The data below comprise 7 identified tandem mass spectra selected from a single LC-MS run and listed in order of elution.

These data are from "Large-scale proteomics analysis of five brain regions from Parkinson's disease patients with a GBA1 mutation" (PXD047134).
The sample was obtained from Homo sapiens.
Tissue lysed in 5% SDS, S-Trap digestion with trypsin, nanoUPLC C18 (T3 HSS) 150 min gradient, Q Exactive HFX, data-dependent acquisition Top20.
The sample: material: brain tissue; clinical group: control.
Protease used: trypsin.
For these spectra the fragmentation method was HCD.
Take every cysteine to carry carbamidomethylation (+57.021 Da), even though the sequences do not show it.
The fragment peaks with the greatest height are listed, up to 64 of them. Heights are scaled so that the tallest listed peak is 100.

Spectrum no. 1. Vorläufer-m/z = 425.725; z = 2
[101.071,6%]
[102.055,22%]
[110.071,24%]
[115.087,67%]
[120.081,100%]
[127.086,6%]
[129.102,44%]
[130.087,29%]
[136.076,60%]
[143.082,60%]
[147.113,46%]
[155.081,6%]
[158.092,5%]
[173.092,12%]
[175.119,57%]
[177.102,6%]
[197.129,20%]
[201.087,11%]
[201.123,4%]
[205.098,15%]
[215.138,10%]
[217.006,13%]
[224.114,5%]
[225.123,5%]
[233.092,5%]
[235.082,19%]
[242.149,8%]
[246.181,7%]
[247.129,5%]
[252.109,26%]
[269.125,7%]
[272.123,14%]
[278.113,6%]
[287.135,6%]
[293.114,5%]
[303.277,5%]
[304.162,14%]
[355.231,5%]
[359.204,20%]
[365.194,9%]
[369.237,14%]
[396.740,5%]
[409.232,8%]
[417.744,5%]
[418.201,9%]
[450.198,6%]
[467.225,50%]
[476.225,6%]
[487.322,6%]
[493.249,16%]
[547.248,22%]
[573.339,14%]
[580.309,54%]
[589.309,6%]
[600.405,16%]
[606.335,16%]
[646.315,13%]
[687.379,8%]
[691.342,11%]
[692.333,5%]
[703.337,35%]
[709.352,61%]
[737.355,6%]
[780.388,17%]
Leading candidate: YNTLPSR
Confidence: highly likely
Modified residues: none
Monoisotopic mass: 849.4345 Da
Bonds covered: 4 of 6
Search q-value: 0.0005
Species: Homo sapiens
Measured neutral mass: 849.435 Da
Peak identities: 175.119 (y1); 359.204 (y3); 573.339 (y5); 687.379 (y6); 278.113 (b2); 158.092 (y1-NH3); 136.076 (imm(Y))

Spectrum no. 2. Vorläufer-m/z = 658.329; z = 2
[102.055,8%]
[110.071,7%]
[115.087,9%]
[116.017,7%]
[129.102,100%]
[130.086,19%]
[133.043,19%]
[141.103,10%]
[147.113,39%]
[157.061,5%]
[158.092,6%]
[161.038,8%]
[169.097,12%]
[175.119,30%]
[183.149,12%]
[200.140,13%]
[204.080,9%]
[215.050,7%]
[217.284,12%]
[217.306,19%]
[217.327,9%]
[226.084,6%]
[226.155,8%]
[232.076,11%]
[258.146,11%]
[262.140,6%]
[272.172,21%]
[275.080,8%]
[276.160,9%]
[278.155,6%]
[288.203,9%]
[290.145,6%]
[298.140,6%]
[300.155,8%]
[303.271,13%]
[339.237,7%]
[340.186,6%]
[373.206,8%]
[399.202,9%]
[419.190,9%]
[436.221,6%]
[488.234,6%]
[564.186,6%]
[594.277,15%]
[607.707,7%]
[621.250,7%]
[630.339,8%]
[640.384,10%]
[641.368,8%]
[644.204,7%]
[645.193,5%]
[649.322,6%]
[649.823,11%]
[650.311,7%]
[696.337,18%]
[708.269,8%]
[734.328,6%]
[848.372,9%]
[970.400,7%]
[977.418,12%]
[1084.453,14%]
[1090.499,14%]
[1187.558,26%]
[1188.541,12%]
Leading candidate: KPLENLSDEDR
Confidence: almost certain
Modified residues: none
Monoisotopic mass: 1314.6416 Da
Bonds covered: 9 of 10
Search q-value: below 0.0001
Species: Homo sapiens
Measured neutral mass: 1314.643 Da
Peak identities: 175.119 (y1); 290.145 (y2); 419.190 (y3); 621.250 (y5); 734.328 (y6); 848.372 (y7); 977.418 (y8); 1090.499 (y9); 1187.558 (y10); 594.277 (y10++); 226.155 (b2); 339.237 (b3); 158.092 (y1-NH3); 649.322 (precursor-H2O++); 649.823 (precursor-NH3++); 340.186 (int(PLE)); 102.055 (imm(E))

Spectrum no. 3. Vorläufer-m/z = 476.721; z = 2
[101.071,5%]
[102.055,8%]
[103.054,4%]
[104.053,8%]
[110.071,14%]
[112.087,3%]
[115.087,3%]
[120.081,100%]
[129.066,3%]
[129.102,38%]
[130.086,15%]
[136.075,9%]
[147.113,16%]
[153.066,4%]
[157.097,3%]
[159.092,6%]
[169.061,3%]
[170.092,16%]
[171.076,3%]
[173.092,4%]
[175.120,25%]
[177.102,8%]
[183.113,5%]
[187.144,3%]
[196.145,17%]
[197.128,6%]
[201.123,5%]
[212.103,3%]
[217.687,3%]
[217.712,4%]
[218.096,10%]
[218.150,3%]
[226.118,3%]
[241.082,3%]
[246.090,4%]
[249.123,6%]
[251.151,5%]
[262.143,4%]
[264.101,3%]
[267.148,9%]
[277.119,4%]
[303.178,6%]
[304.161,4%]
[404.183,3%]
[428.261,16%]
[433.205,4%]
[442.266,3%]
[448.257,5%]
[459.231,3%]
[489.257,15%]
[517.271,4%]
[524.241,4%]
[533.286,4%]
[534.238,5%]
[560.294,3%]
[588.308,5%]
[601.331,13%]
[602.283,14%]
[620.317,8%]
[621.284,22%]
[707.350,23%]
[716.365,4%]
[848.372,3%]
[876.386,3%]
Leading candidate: NMSSGGLMR
Confidence: highly likely
Modified residues: none
Monoisotopic mass: 951.4266 Da
Bonds covered: 4 of 8
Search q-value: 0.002
Species: Homo sapiens
Measured neutral mass: 951.427 Da
Peak identities: 175.120 (y1); 533.286 (y5); 267.148 (y5++); 620.317 (y6); 707.350 (y7); 246.090 (b2); 218.096 (a2); 104.053 (imm(M)); 112.087 (imm(R-NH3))

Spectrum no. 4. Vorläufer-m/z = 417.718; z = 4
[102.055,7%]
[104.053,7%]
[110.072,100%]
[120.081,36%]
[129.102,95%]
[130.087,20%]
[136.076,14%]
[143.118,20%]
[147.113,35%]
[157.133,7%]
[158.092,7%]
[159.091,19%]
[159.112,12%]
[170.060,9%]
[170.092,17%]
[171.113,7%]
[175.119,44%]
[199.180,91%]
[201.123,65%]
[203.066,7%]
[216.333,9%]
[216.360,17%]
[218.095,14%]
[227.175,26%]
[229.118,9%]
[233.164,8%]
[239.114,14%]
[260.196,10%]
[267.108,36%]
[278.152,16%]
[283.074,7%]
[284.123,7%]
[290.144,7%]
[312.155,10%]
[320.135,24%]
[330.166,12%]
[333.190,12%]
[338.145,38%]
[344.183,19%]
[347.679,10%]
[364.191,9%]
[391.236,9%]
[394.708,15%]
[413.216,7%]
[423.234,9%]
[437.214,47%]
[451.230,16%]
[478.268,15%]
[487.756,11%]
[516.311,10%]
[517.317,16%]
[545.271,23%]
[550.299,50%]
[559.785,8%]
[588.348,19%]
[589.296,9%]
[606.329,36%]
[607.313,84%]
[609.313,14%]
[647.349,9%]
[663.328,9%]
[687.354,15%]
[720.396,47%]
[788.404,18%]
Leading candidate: HEAIKDSVTHLFDR
Confidence: almost certain
Modified residues: none
Monoisotopic mass: 1666.8427 Da
Bonds covered: 11 of 13
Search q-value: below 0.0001
Species: Homo sapiens
Measured neutral mass: 1666.843 Da
Peak identities: 175.119 (y1); 290.144 (y2); 437.214 (y3); 550.299 (y4); 687.354 (y5); 344.183 (y5++); 788.404 (y6); 394.708 (y6++); 487.756 (y8++); 545.271 (y9++); 609.313 (y10++); 267.108 (b2); 338.145 (b3); 451.230 (b4); 347.679 (b6++); 559.785 (b10++); 158.092 (y1-NH3); 320.135 (b3-H2O); 607.313 (b11-H2O++); 239.114 (a2); 423.234 (a4); 413.216 (precursor-H2O++++); 201.123 (int(VT)); 203.066 (int(DS)); 102.055 (imm(E)); 110.072 (imm(H)); 120.081 (imm(F))

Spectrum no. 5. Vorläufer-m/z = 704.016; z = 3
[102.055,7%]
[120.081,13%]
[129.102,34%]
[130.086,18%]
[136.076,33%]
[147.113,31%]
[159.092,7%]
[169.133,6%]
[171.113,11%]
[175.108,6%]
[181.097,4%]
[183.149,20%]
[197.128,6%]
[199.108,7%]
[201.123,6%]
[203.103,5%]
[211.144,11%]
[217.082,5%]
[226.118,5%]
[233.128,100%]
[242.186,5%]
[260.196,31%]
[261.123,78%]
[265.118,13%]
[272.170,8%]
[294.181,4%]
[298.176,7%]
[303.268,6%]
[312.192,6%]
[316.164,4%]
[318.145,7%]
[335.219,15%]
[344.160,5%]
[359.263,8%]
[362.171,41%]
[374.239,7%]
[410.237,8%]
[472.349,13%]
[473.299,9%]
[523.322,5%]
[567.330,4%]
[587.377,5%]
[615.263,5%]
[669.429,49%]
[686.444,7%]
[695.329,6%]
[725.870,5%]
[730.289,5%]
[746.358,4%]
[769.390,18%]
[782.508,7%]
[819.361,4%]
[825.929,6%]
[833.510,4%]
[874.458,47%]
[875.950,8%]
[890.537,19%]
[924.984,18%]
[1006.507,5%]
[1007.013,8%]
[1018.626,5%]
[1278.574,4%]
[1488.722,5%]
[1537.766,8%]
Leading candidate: TTGLDMSEYNSEIPVVNLK
Confidence: highly likely
Modified residues: none
Monoisotopic mass: 2109.0300 Da
Bonds covered: 6 of 18
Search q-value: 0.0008
Species: Homo sapiens
Measured neutral mass: 2109.026 Da
Peak identities: 147.113 (y1); 260.196 (y2); 374.239 (y3); 669.429 (y6); 335.219 (y6++); 782.508 (y7); 203.103 (b2); 129.102 (y1-H2O); 130.086 (y1-NH3); 242.186 (y2-H2O); 175.108 (a2); 410.237 (int(PVVN)); 523.322 (int(PVVNL)); 102.055 (imm(E)); 136.076 (imm(Y))

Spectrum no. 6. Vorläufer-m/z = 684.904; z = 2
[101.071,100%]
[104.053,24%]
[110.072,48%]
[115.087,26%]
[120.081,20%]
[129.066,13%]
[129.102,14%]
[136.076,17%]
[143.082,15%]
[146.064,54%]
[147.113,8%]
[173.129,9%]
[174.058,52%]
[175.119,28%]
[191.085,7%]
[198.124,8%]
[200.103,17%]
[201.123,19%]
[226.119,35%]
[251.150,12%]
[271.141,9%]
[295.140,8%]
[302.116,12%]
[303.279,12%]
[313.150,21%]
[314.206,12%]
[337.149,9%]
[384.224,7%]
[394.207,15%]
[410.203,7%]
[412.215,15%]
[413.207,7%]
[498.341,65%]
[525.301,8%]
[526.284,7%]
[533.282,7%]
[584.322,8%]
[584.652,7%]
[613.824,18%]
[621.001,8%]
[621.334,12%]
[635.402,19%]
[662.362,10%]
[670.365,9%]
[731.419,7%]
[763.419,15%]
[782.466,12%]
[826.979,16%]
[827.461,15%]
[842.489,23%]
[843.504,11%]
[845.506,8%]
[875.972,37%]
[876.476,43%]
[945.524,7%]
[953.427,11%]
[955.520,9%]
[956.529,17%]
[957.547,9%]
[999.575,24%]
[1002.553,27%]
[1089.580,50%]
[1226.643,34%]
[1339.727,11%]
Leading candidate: SLLVNPVLFPNR
Confidence: highly likely
Modified residues: none
Monoisotopic mass: 1367.7925 Da
Bonds covered: 6 of 11
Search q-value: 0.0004
Species: Homo sapiens
Measured neutral mass: 1367.793 Da
Peak identities: 175.119 (y1); 533.282 (y4); 842.489 (y7); 956.529 (y8); 201.123 (b2); 314.206 (b3); 173.129 (a2); 120.081 (imm(F))

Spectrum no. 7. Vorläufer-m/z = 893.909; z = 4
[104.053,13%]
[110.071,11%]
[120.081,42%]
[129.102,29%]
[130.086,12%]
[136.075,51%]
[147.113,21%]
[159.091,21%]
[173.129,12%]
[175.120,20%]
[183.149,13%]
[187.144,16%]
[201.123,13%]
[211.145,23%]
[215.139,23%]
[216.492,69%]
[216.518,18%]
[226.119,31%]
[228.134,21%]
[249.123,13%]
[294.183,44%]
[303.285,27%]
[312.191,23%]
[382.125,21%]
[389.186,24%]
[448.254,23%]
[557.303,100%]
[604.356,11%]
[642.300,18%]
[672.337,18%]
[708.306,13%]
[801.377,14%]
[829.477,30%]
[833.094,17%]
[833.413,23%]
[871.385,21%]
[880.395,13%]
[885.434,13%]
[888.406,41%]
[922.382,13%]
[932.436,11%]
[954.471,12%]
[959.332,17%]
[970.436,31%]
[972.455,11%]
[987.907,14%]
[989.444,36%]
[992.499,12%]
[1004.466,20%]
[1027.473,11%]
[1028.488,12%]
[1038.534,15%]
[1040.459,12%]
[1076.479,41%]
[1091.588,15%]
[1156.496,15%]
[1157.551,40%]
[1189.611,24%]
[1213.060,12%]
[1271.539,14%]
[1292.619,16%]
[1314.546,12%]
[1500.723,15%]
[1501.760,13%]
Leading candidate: KFCAGGSYVGEDCPQWMVPITISTSEDPNQAK
Confidence: highly likely
Modified residues: only the fixed ones
Monoisotopic mass: 3571.6058 Da
Bonds covered: 13 of 31
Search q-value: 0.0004
Species: Homo sapiens
Measured neutral mass: 3571.607 Da
Peak identities: 147.113 (y1); 557.303 (y5); 672.337 (y6); 801.377 (y7); 888.406 (y8); 989.444 (y9); 1076.479 (y10); 708.306 (b7); 871.385 (b8); 970.436 (b9); 1027.473 (b10); 1156.496 (b11); 1271.539 (b12); 129.102 (y1-H2O); 130.086 (y1-NH3); 201.123 (y2-NH3); 294.183 (int(PIT-H2O)); 312.191 (int(PIT)); 104.053 (imm(M)); 120.081 (imm(F)); 136.075 (imm(Y)); 159.091 (imm(W))